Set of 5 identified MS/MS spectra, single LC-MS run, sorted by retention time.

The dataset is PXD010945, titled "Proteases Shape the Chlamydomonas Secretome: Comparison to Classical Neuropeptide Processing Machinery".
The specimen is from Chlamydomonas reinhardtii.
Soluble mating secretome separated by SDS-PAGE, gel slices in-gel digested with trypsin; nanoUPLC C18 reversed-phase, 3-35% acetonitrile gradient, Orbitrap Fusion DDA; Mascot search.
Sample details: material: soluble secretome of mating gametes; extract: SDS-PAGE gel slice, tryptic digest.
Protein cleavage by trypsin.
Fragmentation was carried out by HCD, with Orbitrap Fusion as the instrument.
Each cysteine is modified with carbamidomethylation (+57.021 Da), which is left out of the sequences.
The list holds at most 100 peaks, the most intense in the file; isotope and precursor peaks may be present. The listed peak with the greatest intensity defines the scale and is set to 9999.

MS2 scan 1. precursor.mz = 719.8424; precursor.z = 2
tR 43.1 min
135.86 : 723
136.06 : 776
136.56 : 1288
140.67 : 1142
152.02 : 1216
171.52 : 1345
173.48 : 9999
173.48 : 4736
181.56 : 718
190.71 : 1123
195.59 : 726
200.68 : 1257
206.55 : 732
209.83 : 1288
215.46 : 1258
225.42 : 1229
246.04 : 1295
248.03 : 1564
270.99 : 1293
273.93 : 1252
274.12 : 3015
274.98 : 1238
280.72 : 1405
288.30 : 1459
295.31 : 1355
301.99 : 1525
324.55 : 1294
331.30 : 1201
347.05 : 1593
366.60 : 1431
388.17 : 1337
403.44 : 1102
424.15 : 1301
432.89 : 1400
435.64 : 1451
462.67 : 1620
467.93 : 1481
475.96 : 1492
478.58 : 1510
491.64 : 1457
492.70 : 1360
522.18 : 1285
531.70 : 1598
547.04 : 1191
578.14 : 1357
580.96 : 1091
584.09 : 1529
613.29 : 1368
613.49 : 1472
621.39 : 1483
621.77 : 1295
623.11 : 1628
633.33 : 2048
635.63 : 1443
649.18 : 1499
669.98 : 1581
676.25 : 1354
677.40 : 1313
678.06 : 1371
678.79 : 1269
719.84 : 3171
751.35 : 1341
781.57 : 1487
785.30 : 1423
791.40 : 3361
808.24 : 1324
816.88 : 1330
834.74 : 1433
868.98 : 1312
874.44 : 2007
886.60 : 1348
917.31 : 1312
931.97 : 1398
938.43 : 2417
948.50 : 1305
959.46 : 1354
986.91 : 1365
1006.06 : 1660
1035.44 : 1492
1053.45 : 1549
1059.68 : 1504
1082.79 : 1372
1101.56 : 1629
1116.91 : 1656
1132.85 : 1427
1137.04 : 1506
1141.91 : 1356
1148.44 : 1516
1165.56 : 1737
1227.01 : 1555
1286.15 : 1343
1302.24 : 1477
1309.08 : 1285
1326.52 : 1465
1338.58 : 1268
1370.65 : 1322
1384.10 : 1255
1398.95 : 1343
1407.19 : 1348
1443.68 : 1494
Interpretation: LCNIM[Oxidation]SASSANVR (confidence 90%)
Backbone bonds with an ion: 5 of 12; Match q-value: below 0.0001
Annotated peaks: 633.33 y(6) | 791.40 y(8) | 938.43 y(9) | 1165.56 y(11) | 274.12 b(2) | 388.17 b(3) | 874.44 y(9)-CH4SO | 1101.56 y(11)-CH4SO | 719.84 parent^2

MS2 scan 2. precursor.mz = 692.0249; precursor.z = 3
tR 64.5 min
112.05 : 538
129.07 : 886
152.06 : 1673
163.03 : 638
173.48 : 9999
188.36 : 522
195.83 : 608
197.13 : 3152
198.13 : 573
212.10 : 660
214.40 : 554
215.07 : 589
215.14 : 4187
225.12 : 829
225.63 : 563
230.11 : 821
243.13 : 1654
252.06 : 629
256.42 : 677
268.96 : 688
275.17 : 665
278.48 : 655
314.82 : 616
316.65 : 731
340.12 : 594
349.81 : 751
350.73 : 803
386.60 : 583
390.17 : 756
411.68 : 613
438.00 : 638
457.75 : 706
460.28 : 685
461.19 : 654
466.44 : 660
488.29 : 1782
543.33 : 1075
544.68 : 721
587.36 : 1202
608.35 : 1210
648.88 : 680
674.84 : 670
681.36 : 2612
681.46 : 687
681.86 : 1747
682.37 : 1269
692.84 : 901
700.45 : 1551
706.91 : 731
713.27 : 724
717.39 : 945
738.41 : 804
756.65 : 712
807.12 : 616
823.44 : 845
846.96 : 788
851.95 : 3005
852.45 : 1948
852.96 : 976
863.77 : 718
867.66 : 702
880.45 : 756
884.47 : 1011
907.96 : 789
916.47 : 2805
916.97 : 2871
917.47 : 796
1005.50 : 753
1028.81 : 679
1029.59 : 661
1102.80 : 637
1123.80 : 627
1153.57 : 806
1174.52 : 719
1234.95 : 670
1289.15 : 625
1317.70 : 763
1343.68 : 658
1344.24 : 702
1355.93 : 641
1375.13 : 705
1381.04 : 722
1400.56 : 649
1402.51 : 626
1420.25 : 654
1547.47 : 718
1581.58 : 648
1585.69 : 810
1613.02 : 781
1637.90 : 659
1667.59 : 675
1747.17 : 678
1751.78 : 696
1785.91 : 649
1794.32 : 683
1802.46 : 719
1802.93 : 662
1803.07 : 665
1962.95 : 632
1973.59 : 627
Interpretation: EIEGGNIM[Oxidation]ESQGILVANRK (confidence 90%)
Backbone bonds with an ion: 8 of 18; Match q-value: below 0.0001
Annotated peaks: 488.29 y(4) | 587.36 y(5) | 700.45 y(6) | 350.73 y(6)^2 | 543.33 y(10)^2 | 681.36 y(12)^2 | 823.44 y(15)^2 | 851.95 y(16)^2 | 916.47 y(17)^2 | 243.13 b(2) | 884.47 y(17)-CH4SO^2 | 907.96 y(17)-NH3^2 | 225.12 b(2)-H2O | 215.14 a(2) | 390.17 IM[Oxidation]E internal | 681.86 y(12)^2 isotope | 682.37 y(12)^2 2nd isotope | 852.45 y(16)^2 isotope | 852.96 y(16)^2 2nd isotope | 916.97 y(17)^2 isotope | 917.47 y(17)^2 2nd isotope

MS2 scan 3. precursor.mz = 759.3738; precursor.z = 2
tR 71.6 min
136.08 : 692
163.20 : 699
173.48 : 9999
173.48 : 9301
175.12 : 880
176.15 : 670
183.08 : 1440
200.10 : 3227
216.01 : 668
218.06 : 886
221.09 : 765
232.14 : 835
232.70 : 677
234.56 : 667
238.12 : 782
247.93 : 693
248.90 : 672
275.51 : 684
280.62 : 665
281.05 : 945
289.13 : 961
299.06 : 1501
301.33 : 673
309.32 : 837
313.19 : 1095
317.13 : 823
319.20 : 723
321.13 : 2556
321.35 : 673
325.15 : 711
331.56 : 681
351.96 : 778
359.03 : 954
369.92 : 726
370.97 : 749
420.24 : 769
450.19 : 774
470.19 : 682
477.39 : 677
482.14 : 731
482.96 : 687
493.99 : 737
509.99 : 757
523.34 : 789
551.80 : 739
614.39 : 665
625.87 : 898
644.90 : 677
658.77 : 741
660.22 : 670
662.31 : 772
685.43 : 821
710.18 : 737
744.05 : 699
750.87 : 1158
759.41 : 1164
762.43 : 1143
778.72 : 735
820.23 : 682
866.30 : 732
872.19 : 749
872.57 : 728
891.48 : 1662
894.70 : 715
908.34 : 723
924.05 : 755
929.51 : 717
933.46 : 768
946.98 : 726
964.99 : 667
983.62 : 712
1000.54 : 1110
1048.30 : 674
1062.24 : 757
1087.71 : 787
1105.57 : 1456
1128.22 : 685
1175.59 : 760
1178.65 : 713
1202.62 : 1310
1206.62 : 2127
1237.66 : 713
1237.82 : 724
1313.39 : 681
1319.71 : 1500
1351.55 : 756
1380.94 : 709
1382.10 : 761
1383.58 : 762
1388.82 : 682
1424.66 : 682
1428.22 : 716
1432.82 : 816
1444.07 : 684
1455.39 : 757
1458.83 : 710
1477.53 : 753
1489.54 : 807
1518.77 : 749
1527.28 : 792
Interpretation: CGVNSADEVVQLAR (confidence 90%)
Backbone bonds with an ion: 6 of 13; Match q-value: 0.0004
Annotated peaks: 175.12 y(1) | 685.43 y(6) | 929.51 y(8) | 1000.54 y(9) | 218.06 b(2) | 317.13 b(3) | 289.13 a(3)

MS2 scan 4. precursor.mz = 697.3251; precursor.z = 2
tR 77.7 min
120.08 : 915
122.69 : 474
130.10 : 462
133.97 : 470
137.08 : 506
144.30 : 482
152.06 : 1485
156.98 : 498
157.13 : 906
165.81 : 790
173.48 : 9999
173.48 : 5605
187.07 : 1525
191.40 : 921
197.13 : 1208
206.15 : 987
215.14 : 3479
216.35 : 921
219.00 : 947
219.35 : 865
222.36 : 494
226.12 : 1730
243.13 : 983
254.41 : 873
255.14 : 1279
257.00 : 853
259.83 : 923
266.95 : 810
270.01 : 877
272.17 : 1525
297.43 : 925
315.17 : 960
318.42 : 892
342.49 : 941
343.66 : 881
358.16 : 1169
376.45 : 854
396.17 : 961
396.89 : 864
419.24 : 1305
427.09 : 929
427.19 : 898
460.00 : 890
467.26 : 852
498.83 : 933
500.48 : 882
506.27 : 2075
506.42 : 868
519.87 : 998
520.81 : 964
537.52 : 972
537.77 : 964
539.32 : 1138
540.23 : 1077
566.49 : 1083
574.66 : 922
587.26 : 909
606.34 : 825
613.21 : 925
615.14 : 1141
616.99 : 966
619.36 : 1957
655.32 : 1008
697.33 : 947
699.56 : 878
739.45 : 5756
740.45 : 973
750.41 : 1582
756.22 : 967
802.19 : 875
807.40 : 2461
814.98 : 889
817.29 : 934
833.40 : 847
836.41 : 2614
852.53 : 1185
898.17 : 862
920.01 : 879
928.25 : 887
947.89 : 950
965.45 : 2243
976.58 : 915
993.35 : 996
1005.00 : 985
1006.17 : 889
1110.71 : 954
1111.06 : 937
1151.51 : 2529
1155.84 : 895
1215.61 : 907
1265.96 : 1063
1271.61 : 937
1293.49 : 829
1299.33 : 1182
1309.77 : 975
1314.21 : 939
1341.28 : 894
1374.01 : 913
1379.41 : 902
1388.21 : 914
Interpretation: ELGEEGCLSFPR (confidence 99%)
Backbone bonds with an ion: 7 of 11; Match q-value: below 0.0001
Annotated peaks: 272.17 y(2) | 419.24 y(3) | 506.27 y(4) | 619.36 y(5) | 836.41 y(7) | 965.45 y(8) | 1151.51 y(10) | 243.13 b(2) | 255.14 y(2)-NH3 | 540.23 b(5)-H2O | 215.14 a(2) | 120.08 imm. F

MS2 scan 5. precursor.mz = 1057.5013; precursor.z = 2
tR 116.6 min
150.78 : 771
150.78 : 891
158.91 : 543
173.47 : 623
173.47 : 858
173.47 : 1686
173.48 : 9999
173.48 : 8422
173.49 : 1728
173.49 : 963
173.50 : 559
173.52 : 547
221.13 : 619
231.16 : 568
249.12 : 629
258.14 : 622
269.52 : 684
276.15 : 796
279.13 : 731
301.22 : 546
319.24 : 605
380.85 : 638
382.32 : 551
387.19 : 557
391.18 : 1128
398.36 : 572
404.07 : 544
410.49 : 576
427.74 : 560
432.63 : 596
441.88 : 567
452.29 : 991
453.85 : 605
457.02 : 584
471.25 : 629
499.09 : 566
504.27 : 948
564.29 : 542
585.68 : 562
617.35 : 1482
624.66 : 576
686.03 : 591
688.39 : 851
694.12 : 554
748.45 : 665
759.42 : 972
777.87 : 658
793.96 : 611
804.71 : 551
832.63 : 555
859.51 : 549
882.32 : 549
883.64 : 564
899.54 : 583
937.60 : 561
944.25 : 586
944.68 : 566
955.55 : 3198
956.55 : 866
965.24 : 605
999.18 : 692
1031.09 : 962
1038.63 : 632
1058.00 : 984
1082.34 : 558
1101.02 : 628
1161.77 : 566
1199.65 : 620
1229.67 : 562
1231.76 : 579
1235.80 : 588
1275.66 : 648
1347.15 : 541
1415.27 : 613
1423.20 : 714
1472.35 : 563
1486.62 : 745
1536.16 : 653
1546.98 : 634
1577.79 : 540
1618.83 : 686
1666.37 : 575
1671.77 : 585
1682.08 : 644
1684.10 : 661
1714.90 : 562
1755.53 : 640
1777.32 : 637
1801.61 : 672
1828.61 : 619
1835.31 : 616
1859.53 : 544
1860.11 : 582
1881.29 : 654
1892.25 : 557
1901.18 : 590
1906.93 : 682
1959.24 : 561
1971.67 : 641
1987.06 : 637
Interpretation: TFTDCFNCLPVAALIDEK (confidence 90%)
Backbone bonds with an ion: 8 of 17; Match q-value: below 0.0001
Annotated peaks: 276.15 y(2) | 391.18 y(3) | 504.27 y(4) | 617.35 y(5) | 688.39 y(6) | 759.42 y(7) | 955.55 y(9) | 249.12 b(2) | 258.14 y(2)-H2O | 221.13 a(2) | 956.55 y(9) isotope